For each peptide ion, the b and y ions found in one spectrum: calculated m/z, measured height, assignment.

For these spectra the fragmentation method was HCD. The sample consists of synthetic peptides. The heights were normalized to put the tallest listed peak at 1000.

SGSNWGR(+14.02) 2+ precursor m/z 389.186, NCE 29
690.33[280] y6
633.31[600] y5
546.28[650] y4
432.24[1000] y3
246.16[760] y2
232.09[110] b3
189.13[720] y1
145.06[510] b2

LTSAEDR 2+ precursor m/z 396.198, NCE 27
678.31[430] y6
577.26[1000] y5
490.23[150] y4
419.19[60] y3
339.66[10] y6^2
290.15[110] y2
215.14[170] b2
175.12[100] y1

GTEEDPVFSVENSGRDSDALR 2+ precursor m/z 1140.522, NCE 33
1090.52[20] y10
996.97[30] y18^2
932.45[40] y17^2
874.93[1000] y16^2
776.87[20] y14^2
676.33[10] y6
561.30[90] y5
545.77[10] y10^2
532.19[10] b5
359.24[180] y3
175.12[60] y1

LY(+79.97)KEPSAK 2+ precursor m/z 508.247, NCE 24
902.40[470] y7
869.38[370] b7
659.37[860] y6
614.26[660] b4
531.28[120] y5
485.22[240] b3
451.70[1000] y7^2
402.23[960] y4
357.12[860] b2
218.15[100] y2
147.11[320] y1

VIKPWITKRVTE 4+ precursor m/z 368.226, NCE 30
1032.58[250] y8
846.50[700] y7
733.42[580] y6
632.37[160] y5
629.37[260] y10^2
565.32[1000] y9^2
516.80[280] y8^2
504.28[90] y4
423.76[90] y7^2
377.22[50] y9^3
367.21[50] y6^2
249.11[50] y2
148.06[230] y1

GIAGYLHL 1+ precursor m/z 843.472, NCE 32
712.38[260] b7
673.37[120] y6
602.33[80] y5
575.32[80] b6
545.31[40] y4
462.23[200] b5
382.24[200] y3
299.17[60] b4
269.16[1000] y2
242.15[40] b3
171.11[30] b2

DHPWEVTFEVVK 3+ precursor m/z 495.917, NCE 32
950.52[20] y8
865.38[50] b7
821.48[140] y7
764.34[290] b6
722.41[820] y6
665.27[1000] b5
621.36[570] y5
536.23[220] b4
474.29[320] y4
433.20[40] b7^2
411.24[20] y7^2
361.71[40] y6^2
350.15[80] b3
345.25[170] y3
333.14[50] b5^2
311.18[50] y5^2
268.62[30] b4^2
253.09[470] b2
246.18[210] y2
173.13[70] y3^2
147.11[240] y1

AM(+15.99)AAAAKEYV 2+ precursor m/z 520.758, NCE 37
822.44[100] y8
760.37[40] b8
751.40[90] y7
680.36[110] y6
609.32[120] y5
538.29[220] y4
503.23[30] b6
432.19[70] b5
410.19[30] y3
361.15[110] b4
290.12[510] b3
281.15[200] y2
219.08[1000] b2
118.09[150] y1

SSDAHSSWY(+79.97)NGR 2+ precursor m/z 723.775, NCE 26
1272.43[20] b11
1157.45[20] y9
1101.37[50] b9
1086.42[200] y8
949.36[1000] y7
862.32[450] y6
858.34[60] b8
775.29[170] y5
680.26[60] y11^2
672.26[80] b7
636.74[310] y10^2
589.21[150] y4
585.23[270] b6
579.23[600] y9^2
543.71[620] y8^2
498.19[480] b5
361.14[50] b4
346.18[50] y3
290.10[90] b3
232.14[20] y2
175.12[60] y1

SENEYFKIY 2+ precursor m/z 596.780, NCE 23
1011.48[970] b8
976.48[780] y7
898.39[310] b7
862.43[230] y6
770.30[280] b6
733.39[600] y5
623.23[180] b5
570.33[380] y4
506.24[100] b8^2
488.74[290] y7^2
460.17[290] b4
449.70[90] b7^2
423.26[330] y3
331.12[140] b3
295.17[350] y2
217.08[630] b2
182.08[1000] y1